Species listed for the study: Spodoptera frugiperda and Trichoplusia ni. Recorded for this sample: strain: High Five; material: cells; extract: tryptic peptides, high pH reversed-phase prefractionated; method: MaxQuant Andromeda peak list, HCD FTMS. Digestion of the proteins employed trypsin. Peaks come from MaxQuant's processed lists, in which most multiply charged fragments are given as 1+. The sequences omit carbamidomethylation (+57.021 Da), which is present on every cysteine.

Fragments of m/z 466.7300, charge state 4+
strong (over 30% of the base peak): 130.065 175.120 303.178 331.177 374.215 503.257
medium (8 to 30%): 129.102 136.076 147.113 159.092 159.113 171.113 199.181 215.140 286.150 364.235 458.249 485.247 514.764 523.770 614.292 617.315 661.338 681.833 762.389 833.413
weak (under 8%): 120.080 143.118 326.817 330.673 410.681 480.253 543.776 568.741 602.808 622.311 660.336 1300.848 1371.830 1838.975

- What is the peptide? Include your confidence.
  LLHEEVHTSWEEAQR (confident)

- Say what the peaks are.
  Imm-W at 159.09; y1 at 175.12; a2 at 199.18; y2-NH3 at 286.15; y2 at 303.18; b3 at 364.24; y3 at 374.22; b8 2+ at 480.25; y4-H2O at 485.25; y4 at 503.26; b9-H2O 2+ at 514.76; b9 2+ at 523.77; y5-H2O at 614.29

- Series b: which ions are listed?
  b3, b8 and b9.

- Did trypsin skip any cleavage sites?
  None.